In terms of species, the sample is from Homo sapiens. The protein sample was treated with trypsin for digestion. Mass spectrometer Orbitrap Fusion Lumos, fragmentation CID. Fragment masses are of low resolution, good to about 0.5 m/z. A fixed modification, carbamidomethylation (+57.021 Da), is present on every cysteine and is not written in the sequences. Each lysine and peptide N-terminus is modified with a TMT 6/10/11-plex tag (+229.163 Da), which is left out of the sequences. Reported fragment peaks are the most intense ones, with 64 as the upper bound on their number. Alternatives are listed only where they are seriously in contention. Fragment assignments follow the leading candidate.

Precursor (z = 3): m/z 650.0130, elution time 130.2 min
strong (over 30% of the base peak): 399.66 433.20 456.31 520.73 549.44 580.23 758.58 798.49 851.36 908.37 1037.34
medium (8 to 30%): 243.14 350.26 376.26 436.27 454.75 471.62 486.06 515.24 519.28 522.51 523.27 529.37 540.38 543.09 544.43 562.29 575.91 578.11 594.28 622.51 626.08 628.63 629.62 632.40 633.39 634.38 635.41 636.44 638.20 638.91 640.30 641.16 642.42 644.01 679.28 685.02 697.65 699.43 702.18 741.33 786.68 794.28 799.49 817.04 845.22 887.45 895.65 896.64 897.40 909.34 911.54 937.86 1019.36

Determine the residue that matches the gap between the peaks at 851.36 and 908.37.
The spacing of 57.01 matches glycine (G), whose residue mass is 57.02.

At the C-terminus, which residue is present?
Arginine, R.

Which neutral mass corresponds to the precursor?
Taking the proton mass 1.00728 off the m/z and then multiplying by 3 gives 1947.017 Da.

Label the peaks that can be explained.
y3: 433.20
y4: 580.23
y5: 679.28
y6: 794.28
y7: 851.36
y8: 908.37
y8(2+): 454.75
y9: 1037.34
y9(2+): 519.28
y10(2+): 575.91
b3: 529.37
b4: 642.42
b5: 699.43
b6: 798.49
b7: 911.54
b7(2+): 456.31
b8(2+): 520.73
b9(2+): 549.44
b10(2+): 578.11
b12(2+): 685.02
b13(2+): 758.58
b15(2+): 887.45
precursor-H2O(3+): 644.01
b6 iso1: 799.49
y8 iso1: 909.34

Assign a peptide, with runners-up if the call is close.
SVIIGVIEGGDVM[Oxidation]EER (very high, 99%)

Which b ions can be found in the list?
b3, b4, b5, b6, b7, b8, b9, b10, b12, b13 and b15.

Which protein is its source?
Queuine tRNA-ribosyltransferase accessory subunit 2 (QTRT2, Q9H974), residues 187 to 202.